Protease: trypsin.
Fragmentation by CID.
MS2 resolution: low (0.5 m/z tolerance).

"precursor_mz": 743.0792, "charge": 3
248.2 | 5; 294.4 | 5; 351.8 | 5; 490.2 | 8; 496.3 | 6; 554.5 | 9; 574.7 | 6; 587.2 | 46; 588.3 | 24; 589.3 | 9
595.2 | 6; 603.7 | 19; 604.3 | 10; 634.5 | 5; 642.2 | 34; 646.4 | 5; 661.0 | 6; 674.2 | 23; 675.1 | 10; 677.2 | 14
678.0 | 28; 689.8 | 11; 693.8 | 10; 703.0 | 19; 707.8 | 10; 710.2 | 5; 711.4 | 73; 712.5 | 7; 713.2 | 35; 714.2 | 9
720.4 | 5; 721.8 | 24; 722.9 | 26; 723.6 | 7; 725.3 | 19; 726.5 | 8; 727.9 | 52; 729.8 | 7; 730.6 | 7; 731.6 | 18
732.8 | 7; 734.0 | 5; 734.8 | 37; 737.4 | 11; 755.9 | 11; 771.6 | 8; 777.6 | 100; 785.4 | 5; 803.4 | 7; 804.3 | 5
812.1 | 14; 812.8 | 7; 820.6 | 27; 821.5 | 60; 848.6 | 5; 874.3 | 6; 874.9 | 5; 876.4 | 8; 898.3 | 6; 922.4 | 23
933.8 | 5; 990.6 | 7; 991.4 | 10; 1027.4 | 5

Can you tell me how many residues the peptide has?
16 amino acid residues.

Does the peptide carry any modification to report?
Yes. What should be reported: a TMT 6/10/11-plex tag on the N-terminus, a TMT 6/10/11-plex tag on K1 and a TMT 6/10/11-plex tag on K16.

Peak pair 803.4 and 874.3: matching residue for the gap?
Peak-to-peak difference 70.9; matches alanine (A), residue mass 71.0.

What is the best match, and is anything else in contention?
(tmt)-K(tmt)DSGSSSVFAESPGGK(tmt)
Confidence: 99%

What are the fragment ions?
b(2) 2+: 351.8
y(3): 490.2
b(7) 2+: 554.5
y(4) or b(1): 587.2
b(8) 2+: 603.7
y(5): 674.2
y(5) isotope: 675.1
b(9) 2+: 677.2
b(10) 2+: 713.2
b(11) 2+: 777.6
y(6)-H2O: 785.4
y(6): 803.4
y(15) 2+ or b(12) 2+: 820.6
y(7): 874.3

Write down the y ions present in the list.
y3, y5, y6 and y7.

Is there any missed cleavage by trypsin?
No cut occurred after K1, so the count is 1.

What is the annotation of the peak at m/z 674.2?
At m/z 674.2 the ion is y(5), which denotes the last 5 residues (SPGGK), charge 1+.

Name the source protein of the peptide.
SRC kinase signaling inhibitor 1 (SRCIN1, Q9C0H9, Homo sapiens), residues 511 to 526; number of other genes with the same peptide: 1.